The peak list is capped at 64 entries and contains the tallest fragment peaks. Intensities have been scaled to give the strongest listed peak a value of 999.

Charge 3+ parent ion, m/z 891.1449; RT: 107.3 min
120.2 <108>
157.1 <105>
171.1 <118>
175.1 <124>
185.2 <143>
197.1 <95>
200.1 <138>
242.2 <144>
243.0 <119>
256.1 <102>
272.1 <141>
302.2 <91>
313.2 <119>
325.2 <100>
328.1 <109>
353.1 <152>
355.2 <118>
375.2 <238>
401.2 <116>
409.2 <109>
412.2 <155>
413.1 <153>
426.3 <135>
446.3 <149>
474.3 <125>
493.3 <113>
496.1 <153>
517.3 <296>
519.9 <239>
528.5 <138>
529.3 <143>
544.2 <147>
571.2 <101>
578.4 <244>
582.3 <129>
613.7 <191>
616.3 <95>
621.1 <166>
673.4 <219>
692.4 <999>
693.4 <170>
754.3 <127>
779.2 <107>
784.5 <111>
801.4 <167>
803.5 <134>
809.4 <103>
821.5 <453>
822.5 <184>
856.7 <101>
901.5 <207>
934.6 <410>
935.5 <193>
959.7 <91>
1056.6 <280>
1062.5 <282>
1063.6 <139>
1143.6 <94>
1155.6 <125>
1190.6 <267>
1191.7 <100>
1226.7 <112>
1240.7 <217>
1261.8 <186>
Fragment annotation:
- y1, 175.1
- y3, 409.2
- y4, 496.1
- y6, 692.4
- y7, 821.5
- y8, 934.6
- y9, 1062.5
- y10, 1190.6
- y11, 1261.8
- b3, 242.2
- b5, 517.3
- b7, 673.4
- b8, 801.4
- b11, 1056.6
- b12, 1155.6
- b13, 1226.7
- y1-H2O, 157.1
- imm. F, 120.2
- y6 iso1, 693.4
- y7 iso1, 822.5
- y8 iso1, 935.5
- y9 iso1, 1063.6
- y10 iso1, 1191.7
Putative peptide: AGIFQGVQPSAVAALAQQLEPVSFSR 99%
Formula: C120H191N33O36
Calculated mass: 2670.4129 Da
Matched intensity: 49%
Protein match: CRP-like cAMP-activated global transcriptional regulator (MSMEG_0539, A0QPW2)
Organism: Mycolicibacterium smegmatis
Observed mass: 2670.413 Da
Order not fixed by the main ion series: A1-I3, F4-Q5, G6-V7, P9-A11, A14-L15, P21-V22, F24-S25

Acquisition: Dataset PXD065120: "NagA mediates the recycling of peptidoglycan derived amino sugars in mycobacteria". Organism(s): Mycolicibacterium smegmatis. Conditions of this sample: material: whole cells; medium: Middlebrook 7H9; time: mid-exponential phase (OD600 0.8); genotype: nagA deletion mutant. For digestion, trypsin was used. Spectra were acquired on Orbitrap Fusion. Fragment tolerance: 0.5 m/z.